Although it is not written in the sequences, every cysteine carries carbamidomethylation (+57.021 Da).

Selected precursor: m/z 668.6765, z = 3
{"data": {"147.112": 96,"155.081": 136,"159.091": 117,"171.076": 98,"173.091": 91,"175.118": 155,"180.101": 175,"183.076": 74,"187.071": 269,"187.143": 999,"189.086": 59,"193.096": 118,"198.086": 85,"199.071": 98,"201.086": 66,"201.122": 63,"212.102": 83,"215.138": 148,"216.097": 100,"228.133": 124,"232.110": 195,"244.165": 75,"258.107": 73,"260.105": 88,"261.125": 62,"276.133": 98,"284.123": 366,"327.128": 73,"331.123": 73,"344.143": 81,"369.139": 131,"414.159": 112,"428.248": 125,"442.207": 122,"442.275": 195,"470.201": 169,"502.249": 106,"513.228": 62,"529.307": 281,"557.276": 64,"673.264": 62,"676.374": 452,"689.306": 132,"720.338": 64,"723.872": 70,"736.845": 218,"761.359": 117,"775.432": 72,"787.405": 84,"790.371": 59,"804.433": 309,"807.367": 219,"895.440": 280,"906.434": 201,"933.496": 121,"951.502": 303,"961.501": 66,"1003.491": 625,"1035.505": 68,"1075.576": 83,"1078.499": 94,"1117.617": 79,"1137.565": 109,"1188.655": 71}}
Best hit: TIDDLEEALASAKEENKK
How sure: 0.90
Modified residues: none
Formula: C84H142N22O34
Error: +0.9 ppm
Intensity explained: 21%
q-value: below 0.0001
Protein match: Tropomyosin alpha-3 chain-like (LOC115581997, A0A671UX99)
Protein positions: 217-234
Annotated peaks: 187.143: a2, 895.440: y16 2+, 215.138: b2, 933.496: y8, 147.112: y1, 344.143: int IDD, 1117.617: y10, 775.432: y6, 1188.655: y11, 723.872: y13 2+

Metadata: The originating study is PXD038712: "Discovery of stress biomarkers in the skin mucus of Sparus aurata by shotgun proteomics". Species sampled: Sparus aurata. Conditions of this sample: material: skin mucus; treatment: hypoxia. Enzymatic digestion was performed using trypsin. MS/MS acquired on Q Exactive.